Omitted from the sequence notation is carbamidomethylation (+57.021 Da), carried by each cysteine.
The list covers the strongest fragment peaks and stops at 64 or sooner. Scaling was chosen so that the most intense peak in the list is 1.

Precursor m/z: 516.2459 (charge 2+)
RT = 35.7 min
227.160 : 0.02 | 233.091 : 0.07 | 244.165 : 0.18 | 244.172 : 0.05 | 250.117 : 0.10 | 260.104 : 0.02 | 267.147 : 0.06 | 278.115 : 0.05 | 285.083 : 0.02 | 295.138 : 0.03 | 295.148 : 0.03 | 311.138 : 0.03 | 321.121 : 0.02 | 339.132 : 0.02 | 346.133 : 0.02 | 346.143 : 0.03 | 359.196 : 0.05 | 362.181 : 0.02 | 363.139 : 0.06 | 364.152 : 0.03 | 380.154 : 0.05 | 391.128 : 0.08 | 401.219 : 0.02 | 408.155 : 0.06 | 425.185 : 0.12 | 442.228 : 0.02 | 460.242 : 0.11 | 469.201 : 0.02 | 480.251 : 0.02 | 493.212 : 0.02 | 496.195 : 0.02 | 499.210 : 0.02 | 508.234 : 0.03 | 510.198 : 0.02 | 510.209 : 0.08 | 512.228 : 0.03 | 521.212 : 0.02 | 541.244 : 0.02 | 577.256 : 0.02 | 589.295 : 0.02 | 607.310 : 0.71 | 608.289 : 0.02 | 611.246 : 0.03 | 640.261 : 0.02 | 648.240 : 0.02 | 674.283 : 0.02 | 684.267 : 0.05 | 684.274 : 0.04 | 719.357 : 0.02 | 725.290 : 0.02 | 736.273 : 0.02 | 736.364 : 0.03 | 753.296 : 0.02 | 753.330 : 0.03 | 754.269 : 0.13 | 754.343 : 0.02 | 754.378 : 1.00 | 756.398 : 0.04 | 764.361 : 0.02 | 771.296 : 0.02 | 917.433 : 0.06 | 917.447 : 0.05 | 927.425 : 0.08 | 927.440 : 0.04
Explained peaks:
m/z 244.165: y2
m/z 250.117: a2
m/z 260.104: b2-H2O
m/z 278.115: b2
m/z 311.138: YF internal
m/z 346.143: FTD-H2O internal
m/z 359.196: y3
m/z 364.152: FTD internal
m/z 408.155: b3-NH3
m/z 425.185: b3
m/z 442.228: y4-H2O
m/z 460.242: y4
m/z 589.295: y5-H2O
m/z 607.310: y5
m/z 736.364: y6-H2O
m/z 754.378: y6
m/z 771.296: b6-NH3
m/z 917.447: y7
Sequence: NYFFTDPK 99%
Formula: C50H66N10O14; Precursor mass error: +1.2 ppm; Measured neutral mass: 1030.477 Da; Order not fixed by the main ion series: P7-K8

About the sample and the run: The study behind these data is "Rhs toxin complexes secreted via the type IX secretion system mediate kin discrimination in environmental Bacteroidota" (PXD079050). Sampled organism(s): Chryseobacterium nematophagum. Conditions of this sample: material: culture supernatant (secreted proteins); genotype: wild type; time: overnight culture; extract: TCA precipitation. Proteolysis: trypsin. Instrument for these spectra: timsTOF HT.